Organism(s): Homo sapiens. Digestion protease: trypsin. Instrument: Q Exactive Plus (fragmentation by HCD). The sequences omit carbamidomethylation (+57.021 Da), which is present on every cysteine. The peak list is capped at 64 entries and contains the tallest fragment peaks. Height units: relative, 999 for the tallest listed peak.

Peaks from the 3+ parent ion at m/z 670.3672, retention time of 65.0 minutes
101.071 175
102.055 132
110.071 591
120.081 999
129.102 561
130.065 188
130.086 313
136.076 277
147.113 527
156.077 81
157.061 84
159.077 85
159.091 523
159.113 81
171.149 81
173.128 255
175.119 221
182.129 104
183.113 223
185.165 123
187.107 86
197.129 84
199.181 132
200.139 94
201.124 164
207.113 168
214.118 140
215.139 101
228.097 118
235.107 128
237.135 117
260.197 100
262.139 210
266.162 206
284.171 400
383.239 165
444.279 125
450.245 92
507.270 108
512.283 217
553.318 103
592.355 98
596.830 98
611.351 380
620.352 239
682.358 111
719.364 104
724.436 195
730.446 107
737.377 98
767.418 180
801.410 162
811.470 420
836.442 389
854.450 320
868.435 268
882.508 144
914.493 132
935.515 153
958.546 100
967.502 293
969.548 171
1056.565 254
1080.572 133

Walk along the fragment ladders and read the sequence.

For precursor m/z 670.3672 and charge 3+: neutral mass 2008.080 Da.

y series | from C-terminus | start H2O + H+ (19.018):
y1 147.113: +128.095 = K
y2 284.171: +137.058 = H
y3 383.239: +99.068 = V
y4 512.283: +129.044 = E
y5 611.351: +99.068 = V
y6 724.436: +113.085 = L/I
y7 811.470: +87.034 = S
y8 882.508: +71.038 = A
y9 969.548: +87.040 = S
y10 1056.565: +87.017 = S
From the end of the y ladder to the whole peptide (MH+): 952.52 = residues left unassigned

b ions: N-terminus first, starting mass one proton (1.007):
b2 214.118: +213.111 = possibly G + R, or N + V
b4 450.245: +236.127 = possibly H + V
b5 507.270: +57.025 = G
b6 620.352: +113.082 = L/I
b7 767.418: +147.066 = F
b8 854.450: +87.032 = S

Given the precursor mass, the b ion at 854.450 and the y ion at 1056.565 break bonds that are 99.08 apart: V

Putting the steps together: <gap 213.111><gap 236.127>GLFSVSSASLVEVHK. This is not a full sequence. Each L may be isoleucine.

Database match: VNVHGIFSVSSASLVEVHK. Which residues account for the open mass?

213.111: VN, 213.111 by calculation
236.127: VH, 236.127 by calculation
Peptide mass: 2008.074 Da (calculated).

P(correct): 99%
Ion assignments:
y_1+	147.113
y_2+	284.171
y_3+	383.239
y_4+	512.283
y_5+	611.351
y_6+	724.436
y_7+	811.470
y_8+	882.508
y_9+	969.548
y_10+	1056.565
b_2+	214.118
b_4+	450.245
b_5+	507.270
b_6+	620.352
b_7+	767.418
b_8+	854.450
y_1-H2O+	129.102
y_1-NH3+	130.086
y_2-H2O+	266.162
b_8-H2O+	836.442
b_9-H2O+	935.515
a_6+	592.355
int SA	159.077
int SV-CO	159.113
int SL-CO	173.128
int SL-H2O	183.113
int SV	187.107
int SL	201.124
int FS-CO	207.113
int FS	235.107
int VH	237.135
E immonium	102.055
H immonium	110.071
F immonium	120.081